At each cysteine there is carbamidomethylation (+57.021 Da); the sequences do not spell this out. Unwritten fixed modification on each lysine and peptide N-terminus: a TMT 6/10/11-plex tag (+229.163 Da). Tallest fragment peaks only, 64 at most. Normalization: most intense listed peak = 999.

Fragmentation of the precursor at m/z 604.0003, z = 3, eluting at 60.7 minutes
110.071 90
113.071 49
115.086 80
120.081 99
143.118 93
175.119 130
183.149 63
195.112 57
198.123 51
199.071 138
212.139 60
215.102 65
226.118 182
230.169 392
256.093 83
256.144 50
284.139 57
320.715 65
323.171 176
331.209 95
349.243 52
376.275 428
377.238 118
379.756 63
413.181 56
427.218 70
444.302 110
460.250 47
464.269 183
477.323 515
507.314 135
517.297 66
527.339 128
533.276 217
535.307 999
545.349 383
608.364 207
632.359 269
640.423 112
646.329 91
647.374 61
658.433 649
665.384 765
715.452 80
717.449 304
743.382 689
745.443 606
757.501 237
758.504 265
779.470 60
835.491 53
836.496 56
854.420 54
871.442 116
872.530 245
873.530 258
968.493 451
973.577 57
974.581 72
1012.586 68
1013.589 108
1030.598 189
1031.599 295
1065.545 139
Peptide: FSAPLPPQPWEGVR - 0.99
Mods: only the fixed ones; Formula: C83[13C]4H129N20[15N]O21; Matched intensity: 46%; Measured neutral mass: 1808.979 Da; Order not shown by the fragments: G12-V13
Explained peaks: [(120.081, "immonium F"), (175.119, "y1"), (230.169, "whole tag"), (323.171, "int(PPQ)"), (331.209, "y3"), (349.243, "a1"), (377.238, "b1"), (413.181, "int(PWE)"), (427.218, "y7-H2O^2+"), (460.250, "y4"), (464.269, "b2"), (507.314, "a3"), (517.297, "b3-H2O"), (533.276, "y9^2+"), (535.307, "b3"), (632.359, "b4"), (646.329, "y5"), (717.449, "a5"), (743.382, "y6"), (745.443, "b5"), (854.420, "y7-NH3"), (871.442, "y7"), (968.493, "y8"), (1065.545, "y9")]
Another precursor seems to contribute: TLTIVDTGIGMTK [z=3] - y1 376.275, b2 444.302, y2 477.323, b3 545.349, y3 608.364, b4 658.433, y4 665.384, b5 757.501, y6 835.491, b6 872.530, b7 973.577, b8 1030.598

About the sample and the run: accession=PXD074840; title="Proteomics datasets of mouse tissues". The sample was prepared from Mus musculus. Conditions of this sample: strain: C57BL/6N; sex: male and female mixed in TMT set. The proteins were cleaved with trypsin. How were the spectra acquired? On Orbitrap Exploris 240, using HCD.